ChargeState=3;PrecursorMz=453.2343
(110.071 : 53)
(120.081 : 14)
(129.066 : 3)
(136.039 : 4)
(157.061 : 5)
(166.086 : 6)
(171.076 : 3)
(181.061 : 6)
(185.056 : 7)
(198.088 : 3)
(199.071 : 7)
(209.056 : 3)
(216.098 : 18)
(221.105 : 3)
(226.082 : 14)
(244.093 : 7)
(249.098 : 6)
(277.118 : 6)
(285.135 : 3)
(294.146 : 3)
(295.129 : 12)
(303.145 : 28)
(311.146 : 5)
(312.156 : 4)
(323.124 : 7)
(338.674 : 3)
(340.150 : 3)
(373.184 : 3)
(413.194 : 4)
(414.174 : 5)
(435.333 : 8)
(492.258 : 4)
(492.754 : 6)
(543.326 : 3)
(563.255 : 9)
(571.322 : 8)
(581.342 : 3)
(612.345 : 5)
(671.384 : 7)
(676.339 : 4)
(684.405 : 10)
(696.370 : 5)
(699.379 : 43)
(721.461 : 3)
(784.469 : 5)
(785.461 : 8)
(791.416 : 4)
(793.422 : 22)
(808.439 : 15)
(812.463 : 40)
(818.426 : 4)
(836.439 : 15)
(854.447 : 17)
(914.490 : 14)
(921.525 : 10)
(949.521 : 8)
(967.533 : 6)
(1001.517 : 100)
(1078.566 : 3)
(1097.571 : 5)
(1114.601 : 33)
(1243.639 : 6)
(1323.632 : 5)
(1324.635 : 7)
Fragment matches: 110.07 imm H, 120.08 imm F, 166.09 y1, 216.10 a2, 226.08 b2-H2O, 244.09 b2, 285.14 y2-H2O, 303.15 y2, 340.15 b3-NH3, 373.18 int. SER, 413.19 y3-H2O, 414.17 y3-NH3, 492.26 y8-H2O++, 492.75 y8-NH3++, 914.49 y7, 1001.52 y8, 1097.57 y9-NH3, 1114.60 y9, 1243.64 y10
Sequences that fit:
1) NEISERVVQHF (confidence 0.99)
Formula: C59H92N18O19
Calculated mass: 1356.6786 Da
Mass error: +1.8 ppm
Explained intensity: 47%
Bonds covered: 6 of 10
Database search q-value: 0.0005
Protein's organism: Homo sapiens
Observed mass: 1356.681 Da
Another precursor seems to contribute: IPDGGVHIV/2 at m/z 453.76, with 581.34 y6, 676.34 b7, 696.37 y7, 793.42 y8

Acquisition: Sample origin: Homo sapiens. Sample details: material: primary tumor tissue (rectum); clinical group: rectum adenocarcinoma; extract: HLA class I peptides (W6/32 immunoprecipitation). Proteolytic digestion was not part of the sample preparation. What were the spectra measured on? Orbitrap Ascend.